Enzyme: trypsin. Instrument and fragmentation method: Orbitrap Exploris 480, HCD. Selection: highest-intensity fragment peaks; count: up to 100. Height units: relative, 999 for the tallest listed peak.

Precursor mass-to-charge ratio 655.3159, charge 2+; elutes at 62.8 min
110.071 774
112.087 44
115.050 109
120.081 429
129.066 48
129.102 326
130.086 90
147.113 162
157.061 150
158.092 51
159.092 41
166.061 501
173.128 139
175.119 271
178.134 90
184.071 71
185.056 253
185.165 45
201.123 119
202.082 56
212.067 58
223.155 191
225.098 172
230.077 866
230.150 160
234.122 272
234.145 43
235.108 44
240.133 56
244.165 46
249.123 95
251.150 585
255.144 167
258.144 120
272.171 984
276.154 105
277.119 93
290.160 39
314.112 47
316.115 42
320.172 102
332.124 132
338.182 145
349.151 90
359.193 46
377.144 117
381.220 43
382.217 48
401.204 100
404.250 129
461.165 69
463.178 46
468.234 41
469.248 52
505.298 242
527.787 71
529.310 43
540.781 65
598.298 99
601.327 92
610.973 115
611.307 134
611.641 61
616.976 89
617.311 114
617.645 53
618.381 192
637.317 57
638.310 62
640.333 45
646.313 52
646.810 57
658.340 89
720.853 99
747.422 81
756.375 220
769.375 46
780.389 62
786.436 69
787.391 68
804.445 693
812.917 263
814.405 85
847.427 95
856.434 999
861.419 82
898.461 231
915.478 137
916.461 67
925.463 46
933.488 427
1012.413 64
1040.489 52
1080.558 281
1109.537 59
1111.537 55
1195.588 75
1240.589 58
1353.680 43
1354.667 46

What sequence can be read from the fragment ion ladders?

With m/z 655.3159 and charge 2+, the precursor has a neutral mass of 1308.617 Da.

y-ion ladder, read starting at the C-terminus, from H2O plus a proton (19.018):
y1 147.113: +128.095 = K
y2 276.154: +129.041 = E
y3 404.250: +128.096 = K
y4 505.298: +101.048 = T
y5 618.381: +113.083 = L/I
y6 747.422: +129.041 = E
y7 804.445: +57.023 = G
y8 933.488: +129.043 = E
y9 1080.558: +147.070 = F
y10 1195.588: +115.030 = a gap consistent with D
The last y ion falls 114.04 short of MH+, which corresponds to N

b series, N-terminal residue first, counted from a proton (1.007):
b2 230.077: +229.070 = maybe D + N; order not shown
b3 377.144: +147.067 = F

Sequence with mass gaps: N[115.030 Da]FEGELTKEK. L = Leu or Ile.

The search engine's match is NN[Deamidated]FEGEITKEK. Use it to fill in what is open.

115.030 = N[Deamidated] (calculated 115.027)
The peptide's calculated mass is 1308.620 Da.

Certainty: probable
Not ruled out: N[Deamidated]NFEGEITKEK (outside chance)
What each peak is under the best match:
- 147.113: y1
- 276.154: y2
- 404.250: y3
- 505.298: y4
- 618.381: y5
- 747.422: y6
- 804.445: y7
- 933.488: y8
- 1080.558: y9
- 540.781: y9++
- 1195.588: y10
- 598.298: y10++
- 230.077: b2
- 377.144: b3
- 129.102: y1-H2O
- 130.086: y1-NH3
- 258.144: y2-H2O
- 786.436: y7-H2O
- 915.478: y8-H2O
- 916.461: y8-NH3
- 212.067: b2-H2O
- 202.082: a2
- 349.151: a3
- 646.313: precursor-H2O++
- 316.115: int. EGE
- 359.193: int. TKE
- 401.204: int. GEIT
- 120.081: imm. F
- 646.810: precursor-H2O++ M+1